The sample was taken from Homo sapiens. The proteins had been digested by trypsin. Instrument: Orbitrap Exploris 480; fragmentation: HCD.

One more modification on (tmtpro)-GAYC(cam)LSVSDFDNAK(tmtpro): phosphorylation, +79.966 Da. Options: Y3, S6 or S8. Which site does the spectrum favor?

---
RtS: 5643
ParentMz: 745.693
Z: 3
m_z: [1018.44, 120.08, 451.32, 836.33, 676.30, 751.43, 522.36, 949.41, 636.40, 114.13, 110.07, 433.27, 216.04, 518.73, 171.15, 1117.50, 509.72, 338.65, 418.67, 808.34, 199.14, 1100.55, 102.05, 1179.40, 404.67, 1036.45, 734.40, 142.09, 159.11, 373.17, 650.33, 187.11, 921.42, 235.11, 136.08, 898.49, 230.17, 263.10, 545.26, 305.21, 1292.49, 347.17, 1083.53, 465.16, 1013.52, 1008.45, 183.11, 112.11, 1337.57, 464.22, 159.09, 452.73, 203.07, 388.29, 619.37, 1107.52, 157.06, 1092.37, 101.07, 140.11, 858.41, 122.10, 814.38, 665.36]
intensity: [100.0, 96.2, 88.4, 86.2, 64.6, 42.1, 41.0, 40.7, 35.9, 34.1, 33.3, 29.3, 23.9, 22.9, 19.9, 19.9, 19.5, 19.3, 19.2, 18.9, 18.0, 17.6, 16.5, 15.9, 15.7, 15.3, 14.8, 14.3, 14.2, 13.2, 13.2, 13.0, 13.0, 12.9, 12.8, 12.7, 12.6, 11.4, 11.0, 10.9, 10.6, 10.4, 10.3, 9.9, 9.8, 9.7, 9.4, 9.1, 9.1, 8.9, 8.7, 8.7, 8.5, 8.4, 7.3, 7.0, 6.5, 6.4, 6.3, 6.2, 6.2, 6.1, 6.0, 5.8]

With the modification on Y3 there is a fit to b3 at 676.30, b4 at 836.33 and b5 at 949.41; with it on S6 there is not. The assignment to Y3 agrees with b3 at 676.30, b4 at 836.33 and b5 at 949.41, while the assignment to S8 does not. With the modification at Y3, the peptide reads (tmtpro)-GAY(ph)C(cam)LSVSDFDNAK(tmtpro).

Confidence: 99%
Assignments:
ion	m/z
y1	451.32
y2	522.36
y3	636.40
y4	751.43
y5	898.49
y6	1013.52
y7	1100.55
b2	433.27
b3	676.30
b4	836.33
b5	949.41
b6	1036.45
b9	1337.57
y3-17	619.37
y4-17	734.40
y7-17	1083.53
b6-18	1018.44
b7-18	1117.50
a4	808.34
a5	921.42
a6	1008.45
SV-28 internal	159.11
SV internal	187.11
SD internal	203.07
DF-28 internal	235.11
DF internal	263.10
SDFD internal	465.16
immonium F	120.08
immonium Y	136.08
immonium Y(ph)	216.04
tag ion	305.21